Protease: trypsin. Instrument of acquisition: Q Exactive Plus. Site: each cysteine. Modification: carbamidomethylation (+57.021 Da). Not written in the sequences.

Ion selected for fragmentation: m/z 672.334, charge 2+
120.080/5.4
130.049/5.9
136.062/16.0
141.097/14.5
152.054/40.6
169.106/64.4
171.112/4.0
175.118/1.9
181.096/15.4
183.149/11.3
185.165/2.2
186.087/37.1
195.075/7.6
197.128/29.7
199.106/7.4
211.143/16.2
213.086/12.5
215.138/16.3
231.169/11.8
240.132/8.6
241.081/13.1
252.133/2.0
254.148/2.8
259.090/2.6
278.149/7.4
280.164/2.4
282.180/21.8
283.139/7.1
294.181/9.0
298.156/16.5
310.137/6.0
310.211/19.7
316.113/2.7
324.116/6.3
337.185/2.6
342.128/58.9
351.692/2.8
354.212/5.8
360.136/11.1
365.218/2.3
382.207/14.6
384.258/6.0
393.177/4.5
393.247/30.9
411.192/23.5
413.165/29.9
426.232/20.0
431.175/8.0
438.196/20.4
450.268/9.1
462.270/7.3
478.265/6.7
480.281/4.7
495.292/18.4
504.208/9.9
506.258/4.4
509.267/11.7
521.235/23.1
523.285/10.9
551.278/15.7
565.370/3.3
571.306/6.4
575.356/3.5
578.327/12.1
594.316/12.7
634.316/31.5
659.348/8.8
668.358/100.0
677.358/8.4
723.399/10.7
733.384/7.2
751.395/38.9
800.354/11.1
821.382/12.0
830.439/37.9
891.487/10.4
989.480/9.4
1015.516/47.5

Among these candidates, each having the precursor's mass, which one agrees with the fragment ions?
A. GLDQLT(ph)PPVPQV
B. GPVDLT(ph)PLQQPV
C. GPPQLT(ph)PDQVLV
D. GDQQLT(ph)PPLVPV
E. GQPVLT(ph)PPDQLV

E = GQPVLT(ph)PPDQLV. Matching b and y ions: 1 for A, 2 for B, 2 for C, 1 for D and 7 for E.

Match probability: 99%
Labelled peaks:
mz,ion
231.169,y2+
571.306,y5+
668.358,y6+
186.087,b2+
283.139,b3+
382.207,b4+
495.292,b5+
751.395,y7-H3PO4+
478.265,b5-NH3+
578.327,b6-H3PO4+
1015.516,b10-H3PO4+
354.212,a4+
310.137,internal-PPD
310.211,internal-PVL
438.196,internal-PPDQ
551.278,internal-PPDQL